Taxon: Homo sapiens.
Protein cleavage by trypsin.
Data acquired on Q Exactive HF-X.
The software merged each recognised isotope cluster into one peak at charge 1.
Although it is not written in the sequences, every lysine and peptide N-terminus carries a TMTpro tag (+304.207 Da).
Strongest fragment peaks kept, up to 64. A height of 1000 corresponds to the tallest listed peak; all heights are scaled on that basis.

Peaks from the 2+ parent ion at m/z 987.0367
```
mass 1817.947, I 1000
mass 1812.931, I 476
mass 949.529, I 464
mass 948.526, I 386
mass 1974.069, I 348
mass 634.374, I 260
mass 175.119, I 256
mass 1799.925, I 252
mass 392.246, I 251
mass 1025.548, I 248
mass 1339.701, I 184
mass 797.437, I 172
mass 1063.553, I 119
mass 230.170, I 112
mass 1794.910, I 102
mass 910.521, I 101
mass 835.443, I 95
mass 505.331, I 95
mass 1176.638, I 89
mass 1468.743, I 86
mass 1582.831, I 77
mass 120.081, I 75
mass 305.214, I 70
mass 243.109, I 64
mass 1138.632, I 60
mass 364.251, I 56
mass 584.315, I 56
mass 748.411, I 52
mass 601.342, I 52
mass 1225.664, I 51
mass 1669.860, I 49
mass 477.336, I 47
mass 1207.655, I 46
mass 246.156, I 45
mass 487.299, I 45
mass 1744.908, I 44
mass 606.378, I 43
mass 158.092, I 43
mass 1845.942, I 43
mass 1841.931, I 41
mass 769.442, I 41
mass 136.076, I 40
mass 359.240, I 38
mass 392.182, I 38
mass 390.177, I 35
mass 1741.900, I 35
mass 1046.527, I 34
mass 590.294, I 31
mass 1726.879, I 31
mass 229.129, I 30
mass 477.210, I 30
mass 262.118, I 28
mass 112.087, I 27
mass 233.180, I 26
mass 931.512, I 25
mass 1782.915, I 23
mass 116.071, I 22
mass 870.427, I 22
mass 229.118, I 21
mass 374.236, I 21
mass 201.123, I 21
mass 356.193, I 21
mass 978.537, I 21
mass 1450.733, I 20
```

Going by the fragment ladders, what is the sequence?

Precursor neutral mass is 1972.059 Da (m/z 987.0367, charge state 2+).

y ladder as read from the C-terminus, with water plus a proton (19.018) as the base:
y1 175.119: +156.101 = R
y2 246.156: +71.037 = A
y3 359.240: +113.084 = L/I
y4 487.299: +128.059 = Q
y5 601.342: +114.043 = N
y6 748.411: +147.069 = F
y7 835.443: +87.032 = S
y8 948.526: +113.083 = L/I
y9 1063.553: +115.027 = D
y10 1176.638: +113.085 = L/I
y11 1339.701: +163.063 = Y
y12 1468.743: +129.042 = E
Taking the last y ion from MH+ leaves 504.32 = a mass that would fit L/I + S, or T + V, after taking off the terminal +304.21

With a proton (1.007) as the starting point, the b ladder from the N-terminus reads:
b1 392.246: +391.239 = S with the terminal +304.21
b2 505.331: +113.085 = L/I
b3 634.374: +129.043 = E
b4 797.437: +163.063 = Y
b5 910.521: +113.084 = L/I
b6 1025.548: +115.027 = D
b7 1138.632: +113.084 = L/I
b8 1225.664: +87.032 = S

The peptide in the match is SLEYLDLSFNQIAR, at 1972.059 Da by calculation. Caveat: nothing in these steps tells L from I.

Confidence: almost certain
Ion assignments: 175.119 = y1; 246.156 = y2; 359.240 = y3; 487.299 = y4; 601.342 = y5; 748.411 = y6; 835.443 = y7; 948.526 = y8; 1063.553 = y9; 1176.638 = y10; 1339.701 = y11; 1468.743 = y12; 392.246 = b1; 505.331 = b2; 634.374 = b3; 797.437 = b4; 910.521 = b5; 1025.548 = b6; 1138.632 = b7; 1225.664 = b8; 158.092 = y1-NH3; 229.129 = y2-NH3; 584.315 = y5-NH3; 1046.527 = y9-NH3; 1450.733 = y12-H2O; 1207.655 = b8-H2O; 364.251 = a1; 477.336 = a2; 606.378 = a3; 769.442 = a4; 201.123 = int. LS; 229.118 = int. LD; 243.109 = int. NQ; 262.118 = int. FN; 356.193 = int. NQI; 390.177 = int. FNQ; 392.182 = int. YLD; 477.210 = int. SFNQ; 112.087 = Imm-R-NH3; 120.081 = Imm-F; 136.076 = Imm-Y; 305.214 = cleaved tag; 949.529 = y8 13C